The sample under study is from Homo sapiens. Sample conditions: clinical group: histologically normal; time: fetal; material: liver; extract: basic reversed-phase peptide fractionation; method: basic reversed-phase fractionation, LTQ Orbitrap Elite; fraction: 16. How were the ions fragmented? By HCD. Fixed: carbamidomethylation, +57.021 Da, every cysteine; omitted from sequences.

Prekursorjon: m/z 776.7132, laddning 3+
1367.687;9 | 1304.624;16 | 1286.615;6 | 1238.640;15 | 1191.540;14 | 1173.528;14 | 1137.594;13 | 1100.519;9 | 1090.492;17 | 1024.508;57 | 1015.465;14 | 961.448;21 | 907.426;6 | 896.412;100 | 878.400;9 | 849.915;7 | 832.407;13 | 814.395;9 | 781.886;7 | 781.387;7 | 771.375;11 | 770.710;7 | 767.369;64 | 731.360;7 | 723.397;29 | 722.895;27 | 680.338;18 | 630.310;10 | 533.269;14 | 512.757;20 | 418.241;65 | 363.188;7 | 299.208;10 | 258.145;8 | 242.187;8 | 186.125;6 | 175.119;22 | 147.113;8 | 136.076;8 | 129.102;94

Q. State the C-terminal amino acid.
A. Arginine [R].

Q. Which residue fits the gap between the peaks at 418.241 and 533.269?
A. The separation is 115.028, consistent with aspartate (D) at residue mass 115.027.

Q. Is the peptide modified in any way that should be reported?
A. Negative.

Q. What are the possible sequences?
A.
* KGLSEDTTEETLKESFDGSVR (0.99)

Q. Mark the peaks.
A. 896.412 y8, 418.241 y4, 767.369 y7, 1024.508 y9, 175.119 y1, 961.448 b9, 512.757 y9^2, 680.338 y6, 1090.492 b10, 1304.624 b12, 1238.640 y11, 533.269 y5, 1015.465 y18^2, 1191.540 b11, 1173.528 b11-H2O, 1137.594 y10, 832.407 b8, 299.208 b3, 630.310 b6, 1100.519 y20^2, 1367.687 y12, 878.400 y8-H2O, 814.395 b8-H2O, 242.187 internal LK, 258.145 b5^2, 770.710 parent-H2O^3, 781.886 b14^2 iso1, 849.915 y15^2, 731.360 b7, 781.387 b14^2, 1286.615 b12-H2O, 907.426 y16^2, 186.125 b2

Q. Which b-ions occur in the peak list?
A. b2, b3, b5, b6, b7, b8, b9, b10, b11, b12 and b14.

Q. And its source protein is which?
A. Nucleolin (NCL, P19338), residues 577 to 597.